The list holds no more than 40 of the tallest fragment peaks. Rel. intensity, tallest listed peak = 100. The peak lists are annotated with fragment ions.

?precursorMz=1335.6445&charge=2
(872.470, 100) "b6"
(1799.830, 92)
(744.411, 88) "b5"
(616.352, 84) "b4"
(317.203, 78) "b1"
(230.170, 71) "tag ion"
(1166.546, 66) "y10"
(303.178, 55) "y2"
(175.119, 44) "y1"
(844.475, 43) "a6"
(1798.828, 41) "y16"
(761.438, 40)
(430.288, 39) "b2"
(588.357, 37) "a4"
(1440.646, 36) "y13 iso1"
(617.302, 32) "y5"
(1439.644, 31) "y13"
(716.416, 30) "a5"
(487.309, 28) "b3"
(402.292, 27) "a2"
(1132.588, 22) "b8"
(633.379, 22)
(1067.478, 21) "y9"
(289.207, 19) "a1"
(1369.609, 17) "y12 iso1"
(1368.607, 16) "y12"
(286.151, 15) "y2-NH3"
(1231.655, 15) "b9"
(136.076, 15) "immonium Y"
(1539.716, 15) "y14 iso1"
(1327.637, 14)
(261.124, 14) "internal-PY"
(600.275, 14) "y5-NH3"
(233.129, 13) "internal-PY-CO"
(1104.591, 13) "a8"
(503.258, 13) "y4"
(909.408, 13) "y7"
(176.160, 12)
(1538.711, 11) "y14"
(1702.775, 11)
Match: (+229.16)-SIGEQQPYVASDVSAYENAEQR (0.99)
Theoretical neutral mass: 2669.2772 Da
Error: -1.0 ppm
Protein: GH05406p (mRpS30, Q9VXP3)
Protein positions: 450-471
Protein's organism: Drosophila melanogaster

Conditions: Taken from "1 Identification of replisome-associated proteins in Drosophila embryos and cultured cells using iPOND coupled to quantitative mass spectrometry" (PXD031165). This sample is of Drosophila melanogaster origin. Experimental condition: extract: iPOND streptavidin pull-down of EdU-labelled nascent chromatin; multiplexed conditions: EdU pulse and thymidine chase replicates. Proteins were proteolysed with trypsin. Fragmentation mode: HCD.